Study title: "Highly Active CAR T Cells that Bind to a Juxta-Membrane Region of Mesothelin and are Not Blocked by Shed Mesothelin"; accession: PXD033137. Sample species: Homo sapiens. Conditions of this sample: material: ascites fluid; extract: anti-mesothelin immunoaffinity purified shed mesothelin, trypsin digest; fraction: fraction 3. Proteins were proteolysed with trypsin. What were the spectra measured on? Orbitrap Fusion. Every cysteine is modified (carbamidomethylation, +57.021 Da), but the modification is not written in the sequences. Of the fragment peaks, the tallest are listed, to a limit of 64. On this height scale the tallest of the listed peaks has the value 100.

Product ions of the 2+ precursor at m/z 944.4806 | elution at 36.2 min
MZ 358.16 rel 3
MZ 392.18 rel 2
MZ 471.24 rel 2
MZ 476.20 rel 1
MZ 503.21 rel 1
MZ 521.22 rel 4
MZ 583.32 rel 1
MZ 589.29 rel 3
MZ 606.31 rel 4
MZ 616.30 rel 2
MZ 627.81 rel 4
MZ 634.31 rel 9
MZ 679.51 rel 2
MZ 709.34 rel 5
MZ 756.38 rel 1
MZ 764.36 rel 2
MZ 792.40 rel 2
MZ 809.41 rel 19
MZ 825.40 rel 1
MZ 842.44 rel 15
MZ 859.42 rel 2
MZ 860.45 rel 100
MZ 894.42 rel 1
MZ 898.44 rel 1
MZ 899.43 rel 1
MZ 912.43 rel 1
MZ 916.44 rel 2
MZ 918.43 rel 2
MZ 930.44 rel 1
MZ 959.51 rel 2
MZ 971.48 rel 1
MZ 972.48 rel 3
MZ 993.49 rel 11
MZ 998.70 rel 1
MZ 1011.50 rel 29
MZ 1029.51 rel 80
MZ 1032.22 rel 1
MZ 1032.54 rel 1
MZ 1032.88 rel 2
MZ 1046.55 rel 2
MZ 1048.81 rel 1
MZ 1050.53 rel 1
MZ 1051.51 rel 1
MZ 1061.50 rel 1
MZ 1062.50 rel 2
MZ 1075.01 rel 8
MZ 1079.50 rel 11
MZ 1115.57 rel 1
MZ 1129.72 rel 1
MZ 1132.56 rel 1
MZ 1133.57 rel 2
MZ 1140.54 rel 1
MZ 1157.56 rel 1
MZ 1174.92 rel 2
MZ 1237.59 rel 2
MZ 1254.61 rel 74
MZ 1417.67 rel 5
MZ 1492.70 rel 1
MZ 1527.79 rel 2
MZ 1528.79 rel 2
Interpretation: AQSAYLPQGPAALEGSGLAS - possible
Measured neutral mass: 1886.947 Da
Annotation: 358.16 [b4] | 503.21 [b5-H2O] | 521.22 [b5] | 606.31 [a6] | 616.30 [b6-H2O] | 634.31 [b6] | 859.42 [b8] | 898.44 [b9-H2O] | 916.44 [b9] | 972.48 [y11] | 1011.50 [y12-H2O] | 1029.51 [y12] | 1140.54 [y13-NH3] | 1157.56 [y13] | 1237.59 [y14-NH3] | 1254.61 [y14]